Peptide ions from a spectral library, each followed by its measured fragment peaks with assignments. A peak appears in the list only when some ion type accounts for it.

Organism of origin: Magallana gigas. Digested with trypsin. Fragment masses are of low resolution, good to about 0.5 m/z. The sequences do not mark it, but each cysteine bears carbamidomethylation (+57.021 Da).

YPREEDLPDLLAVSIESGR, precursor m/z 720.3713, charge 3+
319.25 Th / 0.12 "y3"
430.27 Th / 0.05 "y4-H2O"
448.29 Th / 0.30 "y4"
449.32 Th / 0.05 "y4 13C"
561.32 Th / 0.35 "y5"
562.34 Th / 0.10 "y5 13C"
648.39 Th / 0.79 "y6"
649.46 Th / 0.20 "y6 13C"
671.51 Th / 0.65 "b11++"
675.32 Th / 0.09 "b5"
698.06 Th / 0.16 "b12-H2O++"
707.09 Th / 1.00 "b12++"
747.45 Th / 0.59 "y7"
748.42 Th / 0.11 "y7 13C"
756.54 Th / 0.85 "b13++"
791.09 Th / 0.38 "b14-H2O++"
800.12 Th / 0.53 "b14++"
818.47 Th / 0.44 "y8"
819.49 Th / 0.11 "y8 13C"
856.71 Th / 0.41 "b15++"
885.50 Th / 0.10 "b7-H2O"
903.52 Th / 0.09 "b7"
921.22 Th / 0.57 "b16++"
931.53 Th / 0.09 "y9"
964.67 Th / 0.73 "b17++"
How sure: 0.99

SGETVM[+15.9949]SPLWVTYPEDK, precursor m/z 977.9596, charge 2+
456.29 Th / 0.13 "b5-H2O"
470.28 Th / 0.06 "y4-H2O"
474.32 Th / 0.06 "b5"
488.28 Th / 1.00 "y4"
489.26 Th / 0.23 "y4 13C"
603.34 Th / 0.14 "b6-H2O"
621.32 Th / 0.07 "b6"
651.40 Th / 0.36 "y5"
652.39 Th / 0.15 "y5 13C"
708.32 Th / 0.07 "b7"
752.40 Th / 0.70 "y6"
753.38 Th / 0.20 "y6 13C"
841.65 Th / 0.08 "y14++"
851.47 Th / 0.49 "y7"
852.50 Th / 0.21 "y7 13C"
918.48 Th / 0.10 "b9"
934.50 Th / 0.06 "y16++"
969.09 Th / 0.27 "parent-H2O++"
1037.51 Th / 0.19 "y8"
1086.49 Th / 0.17 "b10-H2O"
1087.54 Th / 0.11 "b10-H2O 13C"
1104.51 Th / 0.23 "b10"
1105.56 Th / 0.14 "b10 13C"
1185.61 Th / 0.20 "b11-H2O"
1186.69 Th / 0.11 "b11-H2O 13C"
1203.64 Th / 0.32 "b11"
1204.64 Th / 0.18 "b11 13C"
1247.62 Th / 0.44 "y10"
1248.64 Th / 0.28 "y10 13C"
1286.68 Th / 0.13 "b12-H2O"
1287.74 Th / 0.08 "b12-H2O 13C"
1304.64 Th / 0.15 "b12"
1305.64 Th / 0.10 "b12 13C"
1334.68 Th / 0.48 "y11"
1335.70 Th / 0.29 "y11 13C"
1449.70 Th / 0.38 "b13-H2O"
1450.67 Th / 0.37 "b13-H2O 13C"
1467.71 Th / 0.58 "b13"
1468.71 Th / 0.42 "b13 13C"
1481.76 Th / 0.45 "y12"
1482.74 Th / 0.37 "y12 13C"
How sure: 0.99